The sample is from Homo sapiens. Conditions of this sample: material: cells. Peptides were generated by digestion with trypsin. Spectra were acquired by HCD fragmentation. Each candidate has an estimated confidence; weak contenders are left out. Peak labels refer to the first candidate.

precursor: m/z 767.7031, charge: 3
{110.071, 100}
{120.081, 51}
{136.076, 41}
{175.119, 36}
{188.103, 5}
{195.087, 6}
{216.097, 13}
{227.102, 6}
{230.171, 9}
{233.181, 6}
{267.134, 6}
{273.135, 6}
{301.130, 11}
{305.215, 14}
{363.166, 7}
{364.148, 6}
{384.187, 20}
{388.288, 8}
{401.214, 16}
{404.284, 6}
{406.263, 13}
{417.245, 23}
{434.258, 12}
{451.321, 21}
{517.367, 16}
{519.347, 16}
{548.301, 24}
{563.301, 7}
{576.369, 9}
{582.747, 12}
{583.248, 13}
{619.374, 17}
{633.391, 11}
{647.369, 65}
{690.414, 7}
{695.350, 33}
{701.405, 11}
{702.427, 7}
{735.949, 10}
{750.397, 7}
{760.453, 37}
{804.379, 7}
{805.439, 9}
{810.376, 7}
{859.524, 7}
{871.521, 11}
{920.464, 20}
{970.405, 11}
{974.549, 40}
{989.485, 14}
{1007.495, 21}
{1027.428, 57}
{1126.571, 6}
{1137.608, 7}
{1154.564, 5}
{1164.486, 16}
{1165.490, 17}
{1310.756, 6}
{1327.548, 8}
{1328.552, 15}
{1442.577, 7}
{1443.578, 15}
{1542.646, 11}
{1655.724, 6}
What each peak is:
175.12	y1
401.21	y3
695.35	y5
810.38	y6
970.41	y7
1027.43	y8
1164.49	y9
582.75	y9^2
1327.55	y10
1442.58	y11
434.26	b1
548.30	b3
647.37	b4
760.45	b5
859.52	b6
974.55	b7
1137.61	b8
384.19	y3-17
406.26	a1
619.37	a4
195.09	internal HG
227.10	internal PE
273.14	internal YH-28
301.13	internal YH
110.07	imm H
120.08	imm F
136.08	imm Y
305.22	cleaved tag
583.25	y9^2 iso1
1165.49	y9 iso1
Rank 1: (tmtpro)-EGGVIVDYHGC(cam)DFFPER
Estimated probability: 99%
Modifications: a TMTpro tag on the N-terminus and carbamidomethylation on C11 | Matched intensity: 67% | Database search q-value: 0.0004 | Source protein: Adenylate kinase isoenzyme 6 (AK6, Q9Y3D8) | Organism: Homo sapiens